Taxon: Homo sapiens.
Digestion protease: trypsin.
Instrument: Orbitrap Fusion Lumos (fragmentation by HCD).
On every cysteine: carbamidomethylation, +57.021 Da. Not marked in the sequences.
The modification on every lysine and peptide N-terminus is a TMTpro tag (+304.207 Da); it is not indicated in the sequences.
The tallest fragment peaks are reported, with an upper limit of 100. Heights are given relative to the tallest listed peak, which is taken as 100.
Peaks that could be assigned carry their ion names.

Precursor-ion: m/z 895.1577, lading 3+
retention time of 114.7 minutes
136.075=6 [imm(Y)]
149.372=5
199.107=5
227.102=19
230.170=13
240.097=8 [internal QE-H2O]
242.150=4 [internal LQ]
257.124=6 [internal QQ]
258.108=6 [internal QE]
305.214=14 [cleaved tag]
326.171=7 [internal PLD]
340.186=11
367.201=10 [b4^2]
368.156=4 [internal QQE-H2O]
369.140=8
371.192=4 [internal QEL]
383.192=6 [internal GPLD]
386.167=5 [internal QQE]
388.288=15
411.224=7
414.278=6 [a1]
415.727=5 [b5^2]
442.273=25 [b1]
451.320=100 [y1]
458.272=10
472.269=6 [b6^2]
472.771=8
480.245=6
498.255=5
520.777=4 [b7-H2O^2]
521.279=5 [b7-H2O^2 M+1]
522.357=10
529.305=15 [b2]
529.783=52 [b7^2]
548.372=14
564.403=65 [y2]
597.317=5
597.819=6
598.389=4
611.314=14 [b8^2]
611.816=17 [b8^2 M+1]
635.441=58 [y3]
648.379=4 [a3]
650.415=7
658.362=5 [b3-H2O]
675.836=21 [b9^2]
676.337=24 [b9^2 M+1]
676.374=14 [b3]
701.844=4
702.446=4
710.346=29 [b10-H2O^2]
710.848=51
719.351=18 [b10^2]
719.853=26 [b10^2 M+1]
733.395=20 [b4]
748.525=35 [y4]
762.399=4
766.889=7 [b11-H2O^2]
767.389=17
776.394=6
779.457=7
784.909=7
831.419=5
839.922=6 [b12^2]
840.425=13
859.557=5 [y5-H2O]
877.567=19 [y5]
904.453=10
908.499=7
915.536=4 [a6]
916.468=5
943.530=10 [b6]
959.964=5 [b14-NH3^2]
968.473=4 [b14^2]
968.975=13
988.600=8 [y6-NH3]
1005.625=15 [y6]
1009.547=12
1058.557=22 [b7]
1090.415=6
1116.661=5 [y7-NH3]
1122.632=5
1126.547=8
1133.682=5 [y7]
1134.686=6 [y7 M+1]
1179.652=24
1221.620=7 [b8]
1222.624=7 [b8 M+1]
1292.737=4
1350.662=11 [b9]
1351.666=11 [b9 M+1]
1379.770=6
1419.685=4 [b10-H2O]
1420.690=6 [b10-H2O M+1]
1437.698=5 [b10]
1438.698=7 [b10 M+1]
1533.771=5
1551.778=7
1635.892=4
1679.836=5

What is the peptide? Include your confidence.
#1 HSFGPLDYESLQQELALK [0.99]

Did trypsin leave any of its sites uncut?
No missed sites.

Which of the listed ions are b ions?
b1, b2, b3, b4, b5, b6, b7, b8, b9, b10, b12 and b14.